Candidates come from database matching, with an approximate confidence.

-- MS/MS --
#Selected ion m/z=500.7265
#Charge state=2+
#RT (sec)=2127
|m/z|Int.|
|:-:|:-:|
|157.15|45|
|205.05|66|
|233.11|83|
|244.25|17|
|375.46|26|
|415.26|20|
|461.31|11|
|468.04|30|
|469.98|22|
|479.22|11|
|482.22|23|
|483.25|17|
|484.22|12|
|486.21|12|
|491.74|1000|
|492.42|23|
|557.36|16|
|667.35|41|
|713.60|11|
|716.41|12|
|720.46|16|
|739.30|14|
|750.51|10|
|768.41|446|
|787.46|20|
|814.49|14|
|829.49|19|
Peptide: TMTYEMPK
Conf.: almost certain
Mods: none
Bond coverage: 3 of 7
Order not shown by the fragments: T1-M2, Y4-M6, P7-K8
Peak labels:
m/z 205.05: a2
m/z 233.11: b2
m/z 244.25: y2
m/z 491.74: parent-H2O^2
m/z 667.35: y5
m/z 768.41: y6

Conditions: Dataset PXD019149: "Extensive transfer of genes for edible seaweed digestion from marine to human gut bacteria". Organism of origin: Bacteroides thetaiotaomicron. Conditions of this sample: strain: 3731. Digest: trypsin. The instrument in this experiment was LTQ Orbitrap Classic; ions were fragmented by CID. Fragment tolerance: 0.5 m/z.